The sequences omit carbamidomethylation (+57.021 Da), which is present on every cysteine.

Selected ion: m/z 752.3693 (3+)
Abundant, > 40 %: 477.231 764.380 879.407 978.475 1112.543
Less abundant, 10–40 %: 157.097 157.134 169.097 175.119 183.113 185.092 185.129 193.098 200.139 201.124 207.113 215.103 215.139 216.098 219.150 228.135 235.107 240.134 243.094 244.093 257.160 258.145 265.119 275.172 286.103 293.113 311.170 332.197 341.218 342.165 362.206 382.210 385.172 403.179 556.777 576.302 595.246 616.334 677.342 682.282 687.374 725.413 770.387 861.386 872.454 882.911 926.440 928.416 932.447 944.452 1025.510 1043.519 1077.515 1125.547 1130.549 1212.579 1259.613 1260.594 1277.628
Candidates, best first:
  LAFVSHDSSVSFVDSTVDSQK (prob. 0.99)
Theoretical neutral mass: 2254.0754 Da; Precursor mass error: +4.7 ppm; Observed mass: 2254.086 Da
Fragment matches:
157.13 → a2
183.11 → int(TV-H2O)
185.13 → b2
201.12 → int(TV)
207.11 → int(SF-CO)
215.10 → int(VD)
216.10 → int(SQ)
235.11 → int(SF)
257.16 → y2-H2O
258.15 → y2-NH3
275.17 → y2
332.20 → b3
362.21 → y3
477.23 → y4
556.78 → b11-H2O²⁺
576.30 → y5
677.34 → y6
764.38 → y7
770.39 → b7
879.41 → y8
926.44 → b9-H2O
944.45 → b9
978.48 → y9
1025.51 → b10-H2O
1043.52 → b10
1112.54 → b11-H2O
1125.55 → y10
1130.55 → b11
1212.58 → y11
1259.61 → b12-H2O
1277.63 → b12

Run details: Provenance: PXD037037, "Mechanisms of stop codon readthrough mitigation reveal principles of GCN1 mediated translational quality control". Species in the dataset: Caenorhabditis elegans and Homo sapiens. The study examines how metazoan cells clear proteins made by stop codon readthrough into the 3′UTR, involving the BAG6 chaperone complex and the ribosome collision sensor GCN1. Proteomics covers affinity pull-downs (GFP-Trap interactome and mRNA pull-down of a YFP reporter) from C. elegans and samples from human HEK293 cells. Protein cleavage by trypsin. Instrument: Q Exactive HF (fragmentation by HCD).